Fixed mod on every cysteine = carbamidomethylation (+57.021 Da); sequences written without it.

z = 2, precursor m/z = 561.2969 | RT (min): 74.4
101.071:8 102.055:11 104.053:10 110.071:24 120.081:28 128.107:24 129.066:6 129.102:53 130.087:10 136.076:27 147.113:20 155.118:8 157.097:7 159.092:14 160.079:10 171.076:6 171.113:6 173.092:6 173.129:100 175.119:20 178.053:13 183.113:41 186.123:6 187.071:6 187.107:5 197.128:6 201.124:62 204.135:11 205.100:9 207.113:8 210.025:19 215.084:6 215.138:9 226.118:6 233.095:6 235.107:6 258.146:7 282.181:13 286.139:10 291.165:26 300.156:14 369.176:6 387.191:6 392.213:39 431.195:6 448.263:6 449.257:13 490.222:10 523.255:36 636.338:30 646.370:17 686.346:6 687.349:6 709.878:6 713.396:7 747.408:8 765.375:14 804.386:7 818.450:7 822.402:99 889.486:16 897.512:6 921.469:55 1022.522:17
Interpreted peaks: a2 (173.129), y8 (822.402), b2 (201.124), y9 (921.469), y1-18 (129.102), b2-18 (183.113), y4 (392.213), y5 (523.255), y6 (636.338), y3 (291.165), y1 (147.113), y10 (1022.522), internal-GEI (300.156), y7 (765.375), b3-18 (282.181), imm E (102.055), y2 (204.135), internal-VGE (286.139), imm M (104.053), y1-17 (130.087), internal-MT-28 (205.100), y8-18 (804.386), internal-VG (157.097), internal-TVG (258.146), internal-MT-18 (215.084), internal-MT (233.095), y2-18 (186.123), internal-GEIM (431.195), internal-GE (187.071), y2-17 (187.107)
Top hit: VTVGEIMTSGK
Match confidence: 99%
Not ruled out: none
Modifications: none
Molecular formula: C47H84N12O17S
Theoretical neutral mass: 1120.5798 Da
Precursor mass error: -0.5 ppm
Protein: DRBM domain-containing protein (DPMN_064715, A0A9D4CCQ2)
Neutral mass: 1120.579 Da
Order not shown by the fragments: none

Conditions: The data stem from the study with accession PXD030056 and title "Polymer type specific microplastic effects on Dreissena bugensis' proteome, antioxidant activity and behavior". Organism(s): Dreissena rostriformis bugensis. The sample: material: digestive gland. Enzymatic digestion was performed using trypsin. Instrument: Q Exactive HF-X.